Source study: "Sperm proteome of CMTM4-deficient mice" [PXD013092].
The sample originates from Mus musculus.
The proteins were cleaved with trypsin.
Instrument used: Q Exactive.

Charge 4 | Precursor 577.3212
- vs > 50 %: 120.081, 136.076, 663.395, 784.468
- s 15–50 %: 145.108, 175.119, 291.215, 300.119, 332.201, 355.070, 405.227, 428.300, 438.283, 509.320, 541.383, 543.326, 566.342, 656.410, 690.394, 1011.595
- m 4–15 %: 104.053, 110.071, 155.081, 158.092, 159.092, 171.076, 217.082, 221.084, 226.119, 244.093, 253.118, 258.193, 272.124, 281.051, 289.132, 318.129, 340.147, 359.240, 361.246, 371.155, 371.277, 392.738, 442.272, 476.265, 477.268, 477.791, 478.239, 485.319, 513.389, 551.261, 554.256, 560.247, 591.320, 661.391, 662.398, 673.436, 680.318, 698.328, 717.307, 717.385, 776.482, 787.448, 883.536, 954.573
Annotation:
| m/z | ion |
|---|---|
| 104.05 | Imm-M |
| 120.08 | Imm-F |
| 145.11 | tag ion |
| 155.08 | internal PG |
| 217.08 | internal SE |
| 226.12 | internal PGA |
| 244.09 | internal DQ |
| 258.19 | b1 |
| 291.22 | y1 |
| 300.12 | internal SET-18 |
| 318.13 | internal SET |
| 332.20 | y5^2 |
| 371.28 | b2 |
| 428.30 | b3 |
| 438.28 | y2 |
| 509.32 | y3 |
| 513.39 | a4 |
| 541.38 | b4 |
| 566.34 | y4 |
| 656.41 | b5 |
| 663.40 | y5 |
| 776.48 | y6 |
| 784.47 | b6 |
| 883.54 | b7 |
| 954.57 | b8 |
| 1011.60 | b9 |
Top hit: [+144.1021]-IIGLDQVAGMSETALPGAFK[+144.1021] [very high]
Theoretical neutral mass: 2305.2595 Da
Precursor mass error: -1.7 ppm
Explained intensity: 57%
Neutral mass: 2305.256 Da
Stretches of unproven order: M10-A14